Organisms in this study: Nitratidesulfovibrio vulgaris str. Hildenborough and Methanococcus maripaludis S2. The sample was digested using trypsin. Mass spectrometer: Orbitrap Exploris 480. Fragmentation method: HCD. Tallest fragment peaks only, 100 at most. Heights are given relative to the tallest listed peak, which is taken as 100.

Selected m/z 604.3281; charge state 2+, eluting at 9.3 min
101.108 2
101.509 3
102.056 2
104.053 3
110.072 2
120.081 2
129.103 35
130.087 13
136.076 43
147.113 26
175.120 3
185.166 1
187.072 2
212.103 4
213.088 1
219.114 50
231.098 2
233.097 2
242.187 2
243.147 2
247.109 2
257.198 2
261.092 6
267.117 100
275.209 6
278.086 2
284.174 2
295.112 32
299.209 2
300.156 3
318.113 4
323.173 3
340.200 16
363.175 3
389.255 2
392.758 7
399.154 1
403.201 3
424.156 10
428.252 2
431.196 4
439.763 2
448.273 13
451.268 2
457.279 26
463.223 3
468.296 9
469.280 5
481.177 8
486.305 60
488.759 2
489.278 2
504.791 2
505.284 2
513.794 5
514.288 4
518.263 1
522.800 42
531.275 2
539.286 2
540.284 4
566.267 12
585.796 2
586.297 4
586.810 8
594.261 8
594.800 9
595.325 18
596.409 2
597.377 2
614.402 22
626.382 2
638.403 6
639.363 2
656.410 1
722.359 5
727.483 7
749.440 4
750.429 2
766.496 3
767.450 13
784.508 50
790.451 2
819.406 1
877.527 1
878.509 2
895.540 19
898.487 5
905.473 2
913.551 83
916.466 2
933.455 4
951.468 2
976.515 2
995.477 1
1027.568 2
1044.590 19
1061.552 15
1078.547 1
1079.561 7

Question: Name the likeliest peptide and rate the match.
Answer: YMEGLKPNKK
Assignment confidence: fairly confident, 90%

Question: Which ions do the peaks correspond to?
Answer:
imm K: 101.11
imm E: 102.06
imm M: 104.05
y(1)-H2O: 129.10
y(1)-NH3: 130.09
imm Y: 136.08
y(1): 147.11
internal EG: 187.07
internal PN: 212.10
internal ME-CO: 233.10
internal LK: 242.19
internal NK: 243.15
y(2)-H2O: 257.20
internal ME: 261.09
a(2): 267.12
y(2): 275.21
b(2): 295.11
internal GLK: 299.21
internal EGL: 300.16
internal MEG: 318.11
internal KPN: 340.20
y(3): 389.26
y(7)++: 392.76
b(3): 424.16
internal EGLK: 428.25
internal MEGL: 431.20
y(8)-H2O++: 448.27
y(8)++: 457.28
y(4)-H2O: 468.30
y(4)-NH3: 469.28
b(4): 481.18
y(4): 486.31
y(9)-H2O++: 513.79
y(9)-NH3++: 514.29
y(9)++: 522.80
b(9)++: 531.28
a(5): 566.27
b(5): 594.26
p-H2O++: 595.33
y(5)-NH3: 597.38
y(5): 614.40
b(6): 722.36
y(6): 727.48
y(7): 784.51
b(7): 819.41
y(8)-H2O: 895.54
y(8): 913.55
b(8): 933.46
y(9)-NH3: 1027.57
y(9): 1044.59
b(9): 1061.55

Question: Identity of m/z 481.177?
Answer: m/z 481.177 = b(4); the first 4 residues (YMEG), charge 1+.

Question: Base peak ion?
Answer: At m/z 267.117 the ion is a(2), which denotes the first 2 residues (YM), charge 1+, minus CO.

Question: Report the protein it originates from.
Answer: Flavodoxin:Beta-lactamase-like (MMP1162, Q6LY31, Methanococcus maripaludis), residues 319 to 328.

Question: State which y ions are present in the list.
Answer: y1, y2, y3, y4, y5, y6, y7, y8 and y9.